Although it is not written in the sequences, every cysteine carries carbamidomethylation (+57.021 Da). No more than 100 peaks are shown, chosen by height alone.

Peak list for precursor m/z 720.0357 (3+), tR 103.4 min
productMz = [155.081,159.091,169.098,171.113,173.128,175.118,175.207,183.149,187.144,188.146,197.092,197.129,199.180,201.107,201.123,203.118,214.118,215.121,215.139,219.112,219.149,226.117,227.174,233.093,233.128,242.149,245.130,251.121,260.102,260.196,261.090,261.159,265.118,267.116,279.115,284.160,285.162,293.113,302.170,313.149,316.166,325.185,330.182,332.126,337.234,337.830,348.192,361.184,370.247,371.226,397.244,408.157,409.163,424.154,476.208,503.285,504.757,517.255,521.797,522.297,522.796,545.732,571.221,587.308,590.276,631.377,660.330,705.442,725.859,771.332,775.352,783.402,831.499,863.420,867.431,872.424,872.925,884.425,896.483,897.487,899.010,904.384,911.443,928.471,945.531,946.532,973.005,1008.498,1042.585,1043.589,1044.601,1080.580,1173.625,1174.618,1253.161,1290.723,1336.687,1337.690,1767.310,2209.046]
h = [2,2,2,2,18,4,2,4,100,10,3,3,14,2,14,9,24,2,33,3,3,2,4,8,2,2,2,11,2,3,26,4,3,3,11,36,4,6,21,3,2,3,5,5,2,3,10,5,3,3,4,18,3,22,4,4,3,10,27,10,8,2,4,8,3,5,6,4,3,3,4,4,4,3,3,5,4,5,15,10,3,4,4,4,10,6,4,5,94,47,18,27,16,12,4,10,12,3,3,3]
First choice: TLSIFMEYMPGGSIKDQLK
Confidence: 99%
Intensity explained: 70%
Backbone bonds with an ion: 11 of 18
Taxon: Homo sapiens
Residues whose order the peaks leave open: T1-L2, F5-E7, S13-I14, D16-Q17, L18-K19
Fragment annotation:
- y2 +LK, 260.196
- y4 +DQ, 503.285
- y5 +K, 631.377
- y7 +SI, 831.499
- y9 +GG, 945.531
- y10 +P, 1042.585
- y10²⁺, 521.797
- y11 +M, 1173.625
- y12 +Y, 1336.687
- y15²⁺ +FME, 872.424
- b2 +TL, 215.139
- b3 +S, 302.170
- y3-NH3, 371.226
- y12-NH3²⁺, 660.330
- y15-H2O²⁺, 863.420
- b2-H2O, 197.129
- b3-H2O, 284.160
- b4-H2O, 397.244
- a2, 187.144
- int. PG, 155.081
- int. LS-CO, 173.128
- int. LS, 201.123
- int. ME-CO, 233.093
- int. QL, 242.149
- int. FM-CO, 251.121
- int. ME, 261.090
- int. IF, 261.159
- int. EY-CO, 265.118
- int. FM, 279.115
- int. EY, 293.113
- int. SIF-H2O, 330.182
- int. SIF, 348.192
- int. FME, 408.157
- int. MEY, 424.154
- int. FMEY, 571.221
- a2 isotope, 188.146
- b3-H2O isotope, 285.162
- int. FME isotope, 409.163
- y10²⁺ isotope, 522.297
- y10²⁺ 2nd isotope, 522.796
- y15²⁺ isotope, 872.925
- y9 isotope, 946.532
- y10 isotope, 1043.589
- y10 2nd isotope, 1044.601
- y12 isotope, 1337.690

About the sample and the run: Source organism: Homo sapiens. Digest: trypsin. Fragmentation used: HCD.